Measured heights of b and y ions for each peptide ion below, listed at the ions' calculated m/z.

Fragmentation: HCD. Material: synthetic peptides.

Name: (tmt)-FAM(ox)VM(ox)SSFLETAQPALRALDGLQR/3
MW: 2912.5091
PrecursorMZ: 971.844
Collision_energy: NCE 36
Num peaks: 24
175.119 227 y(1)
303.178 23 y(2)
377.239 204 b(1)
448.276 159 b(2)
473.283 999 y(4)
588.310 45 y(5)
595.311 68 b(3)
605.357 45 y(11)++
669.386 23 y(12)++
694.380 45 b(4)
704.905 68 y(13)++
755.428 114 y(14)++
772.431 68 y(7)
876.492 23 y(16)++
950.026 45 y(17)++
993.542 91 y(18)++
1015.479 23 b(7)
1037.058 91 y(19)++
1071.550 45 b(17)++
1107.068 23 b(18)++
1110.576 23 y(20)++
1162.547 23 b(8)
1221.124 23 b(20)++
1306.177 45 b(22)++

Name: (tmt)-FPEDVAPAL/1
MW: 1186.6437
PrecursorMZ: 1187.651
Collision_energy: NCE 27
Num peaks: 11
300.192 50 y(3)
371.229 20 y(4)
377.239 200 b(1)
474.291 10 b(2)
603.334 80 b(3)
718.361 490 b(4)
811.420 190 y(8)
817.429 420 b(5)
888.466 999 b(6)
985.519 40 b(7)
1056.556 130 b(8)

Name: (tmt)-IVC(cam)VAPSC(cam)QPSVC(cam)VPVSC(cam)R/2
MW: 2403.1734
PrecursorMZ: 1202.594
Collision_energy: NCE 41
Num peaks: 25
175.119 110 y(1)
335.150 40 y(2)
343.254 789 b(1)
422.182 70 y(3)
442.323 529 b(2)
521.250 30 y(4)
602.353 999 b(3)
618.303 370 y(5)
701.422 420 b(4)
717.371 110 y(6)
772.459 450 b(5)
877.402 90 y(7)
956.544 30 b(7)
976.470 40 y(8)
1063.502 40 y(9)
1116.574 30 b(8)
1160.555 270 y(10)
1244.633 70 b(9)
1288.614 50 y(11)
1448.644 40 y(12)
1535.676 40 y(13)
1632.729 200 y(14)
1703.766 70 y(15)
1802.835 20 y(16)
1962.865 20 y(17)

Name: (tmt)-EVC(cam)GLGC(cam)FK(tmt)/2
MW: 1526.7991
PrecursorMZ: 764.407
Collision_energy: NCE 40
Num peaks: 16
359.213 999 b(1)
376.276 400 y(1)
458.281 310 b(2)
523.344 220 y(2)
618.312 240 b(3)
675.333 320 b(4)
683.375 110 y(3)
740.396 310 y(4)
788.417 140 b(5)
845.439 90 b(6)
853.480 50 y(5)
910.502 150 y(6)
1005.469 70 b(7)
1070.532 120 y(7)
1152.538 30 b(8)
1169.601 80 y(8)

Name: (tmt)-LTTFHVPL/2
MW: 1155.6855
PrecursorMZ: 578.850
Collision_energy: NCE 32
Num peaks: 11
229.155 999 y(2)
328.223 40 y(3)
343.254 20 b(1)
415.242 799 b(5)++
444.302 20 b(2)
464.776 120 b(6)++
465.282 70 y(4)
545.350 80 b(3)
692.418 569 b(4)
829.477 390 b(5)
928.545 190 b(6)

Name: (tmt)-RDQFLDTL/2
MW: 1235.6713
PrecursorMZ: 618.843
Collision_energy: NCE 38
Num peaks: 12
132.102 50 y(1)
233.150 90 y(2)
386.271 20 b(1)
388.716 90 b(4)++
445.258 100 b(5)++
501.298 80 b(2)
502.772 999 b(6)++
553.296 70 b(7)++
629.357 20 b(3)
776.425 40 b(4)
889.509 20 b(5)
1004.536 60 b(6)

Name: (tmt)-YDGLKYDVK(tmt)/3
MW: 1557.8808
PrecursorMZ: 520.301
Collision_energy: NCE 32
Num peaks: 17
376.276 679 y(1)
377.221 30 y(4)++
393.234 30 b(1)
403.734 20 b(5)++
441.268 150 y(5)++
475.344 719 y(2)
485.266 310 b(6)++
508.260 250 b(2)
526.321 80 y(7)++
542.779 330 b(7)++
565.282 310 b(3)
590.371 889 y(3)
592.313 40 b(8)++
678.366 999 b(4)
753.434 739 y(4)
806.461 250 b(5)
881.529 30 y(5)

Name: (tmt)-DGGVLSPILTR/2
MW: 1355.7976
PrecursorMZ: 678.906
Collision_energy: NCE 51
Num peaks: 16
175.119 509 y(1)
276.167 90 y(2)
345.197 240 b(1)
389.251 50 y(3)
402.219 130 b(2)
459.240 789 b(3)
502.335 10 y(4)
558.308 999 b(4)
599.388 60 y(5)
671.393 380 b(5)
686.420 30 y(6)
758.425 230 b(6)
799.504 10 y(7)
855.477 20 b(7)
968.561 10 b(8)
1012.615 50 y(10)

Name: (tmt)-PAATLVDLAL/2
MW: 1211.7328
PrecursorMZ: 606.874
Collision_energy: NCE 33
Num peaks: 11
132.102 60 y(1)
203.139 140 y(2)
316.223 10 y(3)
398.260 10 b(2)
469.297 80 b(3)
570.345 260 b(4)
683.429 430 b(5)
782.497 110 b(6)
897.524 999 b(7)
1010.608 80 b(8)
1081.646 20 b(9)